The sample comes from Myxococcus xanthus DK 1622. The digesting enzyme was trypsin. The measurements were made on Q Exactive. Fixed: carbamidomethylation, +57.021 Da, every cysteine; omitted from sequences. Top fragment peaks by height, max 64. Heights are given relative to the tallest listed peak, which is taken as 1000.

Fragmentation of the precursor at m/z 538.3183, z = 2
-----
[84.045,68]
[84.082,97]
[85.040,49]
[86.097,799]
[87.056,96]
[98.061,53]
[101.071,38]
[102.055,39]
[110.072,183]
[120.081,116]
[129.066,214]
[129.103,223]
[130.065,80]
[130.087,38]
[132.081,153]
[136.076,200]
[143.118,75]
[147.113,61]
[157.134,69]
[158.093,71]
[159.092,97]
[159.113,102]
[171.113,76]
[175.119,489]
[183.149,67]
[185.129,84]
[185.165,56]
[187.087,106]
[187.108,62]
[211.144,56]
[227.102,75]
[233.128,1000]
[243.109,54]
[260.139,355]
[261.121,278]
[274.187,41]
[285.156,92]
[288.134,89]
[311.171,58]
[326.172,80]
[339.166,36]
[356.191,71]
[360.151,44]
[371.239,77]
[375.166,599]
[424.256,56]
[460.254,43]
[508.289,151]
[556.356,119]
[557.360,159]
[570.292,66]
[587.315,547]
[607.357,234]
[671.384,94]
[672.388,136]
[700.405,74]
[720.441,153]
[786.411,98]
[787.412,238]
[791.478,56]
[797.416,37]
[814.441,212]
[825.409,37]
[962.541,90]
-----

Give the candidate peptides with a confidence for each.
* LGNALVAYVR, 99%

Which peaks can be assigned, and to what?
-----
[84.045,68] [n/a]
[84.082,97] [n/a]
[85.040,49] [n/a]
[86.097,799] [imm L/I]
[87.056,96] [imm N]
[98.061,53] [n/a]
[101.071,38] [n/a]
[102.055,39] [n/a]
[110.072,183] [n/a]
[120.081,116] [n/a]
[129.066,214] [n/a]
[129.103,223] [n/a]
[130.065,80] [n/a]
[130.087,38] [n/a]
[132.081,153] [n/a]
[136.076,200] [imm Y]
[143.118,75] [a2]
[147.113,61] [n/a]
[157.134,69] [n/a]
[158.093,71] [y1-NH3]
[159.092,97] [n/a]
[159.113,102] [n/a]
[171.113,76] [b2]
[175.119,489] [y1]
[183.149,67] [n/a]
[185.129,84] [n/a]
[185.165,56] [n/a]
[187.087,106] [n/a]
[187.108,62] [n/a]
[211.144,56] [n/a]
[227.102,75] [n/a]
[233.128,1000] [n/a]
[243.109,54] [internal GNA]
[260.139,355] [n/a]
[261.121,278] [n/a]
[274.187,41] [y2]
[285.156,92] [b3]
[288.134,89] [n/a]
[311.171,58] [n/a]
[326.172,80] [n/a]
[339.166,36] [b4-NH3]
[356.191,71] [b4]
[360.151,44] [n/a]
[371.239,77] [n/a]
[375.166,599] [n/a]
[424.256,56] [n/a]
[460.254,43] [n/a]
[508.289,151] [y4]
[556.356,119] [n/a]
[557.360,159] [n/a]
[570.292,66] [n/a]
[587.315,547] [n/a]
[607.357,234] [y5]
[671.384,94] [n/a]
[672.388,136] [n/a]
[700.405,74] [n/a]
[720.441,153] [y6]
[786.411,98] [n/a]
[787.412,238] [n/a]
[791.478,56] [y7]
[797.416,37] [n/a]
[814.441,212] [n/a]
[825.409,37] [n/a]
[962.541,90] [y9]
-----

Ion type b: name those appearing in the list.
b2, b3 and b4.

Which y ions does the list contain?
y1, y2, y4, y5, y6, y7 and y9.

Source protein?
Uncharacterized protein (MXAN_0804, Q1DE56), residues 218 to 227.